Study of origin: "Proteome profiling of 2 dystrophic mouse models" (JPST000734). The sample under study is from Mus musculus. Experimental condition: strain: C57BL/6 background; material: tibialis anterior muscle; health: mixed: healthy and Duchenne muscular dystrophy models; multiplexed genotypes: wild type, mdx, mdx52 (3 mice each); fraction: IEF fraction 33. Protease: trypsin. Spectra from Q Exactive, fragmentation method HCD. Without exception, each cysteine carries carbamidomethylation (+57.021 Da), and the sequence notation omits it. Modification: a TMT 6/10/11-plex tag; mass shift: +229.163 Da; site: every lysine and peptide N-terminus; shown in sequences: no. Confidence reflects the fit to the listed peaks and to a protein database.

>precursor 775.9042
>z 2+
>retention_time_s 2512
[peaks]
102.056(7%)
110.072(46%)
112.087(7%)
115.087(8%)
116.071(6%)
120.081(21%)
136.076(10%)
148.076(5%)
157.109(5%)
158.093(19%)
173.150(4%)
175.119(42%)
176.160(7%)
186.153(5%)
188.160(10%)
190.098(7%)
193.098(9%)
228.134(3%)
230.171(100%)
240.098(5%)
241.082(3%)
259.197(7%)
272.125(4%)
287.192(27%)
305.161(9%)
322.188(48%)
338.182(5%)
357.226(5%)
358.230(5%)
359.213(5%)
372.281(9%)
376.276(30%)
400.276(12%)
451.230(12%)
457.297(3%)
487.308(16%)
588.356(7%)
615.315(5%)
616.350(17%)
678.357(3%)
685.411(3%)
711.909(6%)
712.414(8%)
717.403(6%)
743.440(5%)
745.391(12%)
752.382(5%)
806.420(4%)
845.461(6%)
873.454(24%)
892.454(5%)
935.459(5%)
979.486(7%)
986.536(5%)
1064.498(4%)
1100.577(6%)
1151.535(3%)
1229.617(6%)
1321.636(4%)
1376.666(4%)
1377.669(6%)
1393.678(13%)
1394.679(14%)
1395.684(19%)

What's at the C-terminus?
Arginine (R)

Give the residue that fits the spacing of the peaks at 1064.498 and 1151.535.
The spacing comes out at 87.037. That corresponds to serine (S), residue mass 87.032.

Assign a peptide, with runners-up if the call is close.
GLSQ(+0.98)EQLNEFR (confident)

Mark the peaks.
immonium E	102.056
immonium R-17	112.087
immonium F	120.081
y1-18	157.109
y1-17	158.093
y1	175.119
internal LN	228.134
intact tag	230.171
a1	259.197
b1	287.192
y2-17	305.161
y2	322.188
a2	372.281
b2	400.276
y3	451.230
b3	487.308
a4	588.356
b4	616.350
y5	678.357
a5	717.403
b5	745.391
y6	806.420
a6	845.461
b6	873.454
y7	935.459
b7	986.536
y8	1064.498
b8	1100.577
y9	1151.535
b9	1229.617

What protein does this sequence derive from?
Alpha-actinin-3 (Actn3, O88990), residues 755 to 765.

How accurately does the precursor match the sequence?
Calc. m/z 775.9042, error -0.1 ppm.

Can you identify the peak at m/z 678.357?
m/z 678.357 is assigned as y5, that is, the last 5 residues (LNEFR), charge 1+.

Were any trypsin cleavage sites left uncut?
None.